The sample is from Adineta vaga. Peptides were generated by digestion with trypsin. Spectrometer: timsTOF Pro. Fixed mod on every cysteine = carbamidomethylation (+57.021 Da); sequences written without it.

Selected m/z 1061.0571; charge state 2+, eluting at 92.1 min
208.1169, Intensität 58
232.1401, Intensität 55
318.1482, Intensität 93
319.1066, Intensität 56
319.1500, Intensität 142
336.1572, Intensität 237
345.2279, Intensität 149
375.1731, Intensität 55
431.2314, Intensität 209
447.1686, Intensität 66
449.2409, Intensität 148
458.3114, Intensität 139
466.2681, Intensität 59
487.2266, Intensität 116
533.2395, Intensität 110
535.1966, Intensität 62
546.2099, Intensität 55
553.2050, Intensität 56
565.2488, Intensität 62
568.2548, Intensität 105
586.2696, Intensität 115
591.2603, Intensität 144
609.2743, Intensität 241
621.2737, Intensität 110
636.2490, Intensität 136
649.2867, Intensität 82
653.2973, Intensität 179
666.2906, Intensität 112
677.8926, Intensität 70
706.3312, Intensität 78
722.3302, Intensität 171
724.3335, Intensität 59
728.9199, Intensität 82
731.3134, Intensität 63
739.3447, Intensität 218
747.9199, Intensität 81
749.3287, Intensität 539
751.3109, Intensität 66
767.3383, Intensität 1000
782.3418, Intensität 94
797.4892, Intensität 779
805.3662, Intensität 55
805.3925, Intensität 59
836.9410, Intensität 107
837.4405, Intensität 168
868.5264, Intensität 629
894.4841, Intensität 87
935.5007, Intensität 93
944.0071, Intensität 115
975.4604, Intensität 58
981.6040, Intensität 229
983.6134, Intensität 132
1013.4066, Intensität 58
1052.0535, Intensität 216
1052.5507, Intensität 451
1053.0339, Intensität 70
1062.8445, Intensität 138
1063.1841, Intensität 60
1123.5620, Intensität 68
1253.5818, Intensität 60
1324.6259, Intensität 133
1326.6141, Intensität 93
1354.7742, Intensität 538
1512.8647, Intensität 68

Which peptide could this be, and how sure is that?
AYTLCGTPEFLAPEIILGR
Reliability: firm

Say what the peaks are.
y2 232.1401
b3-H2O 318.1482
internal CGT 319.1066
b3 336.1572
y3 345.2279
internal TLC 375.1731
b4-H2O 431.2314
b4 449.2409
y4 458.3114
b5-H2O 591.2603
b5 609.2743
b6 666.2906
y12^2+ 677.8926
a7 739.3447
y14-H2O^2+ 747.9199
b7-H2O 749.3287
b7 767.3383
y7 797.4892
y15^2+ 836.9410
y15^2+ isotope 837.4405
y8 868.5264
y17-NH3^2+ 935.5007
y17^2+ 944.0071
y9 981.6040
prec-H2O^2+ 1052.0535
prec-NH3^2+ 1052.5507
b11 1253.5818
b12 1324.6259
y12 1354.7742
y14 1512.8647

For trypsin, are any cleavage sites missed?
Zero.

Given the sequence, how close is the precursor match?
Against the calculated m/z of 1061.0561, the error is +1.0 ppm.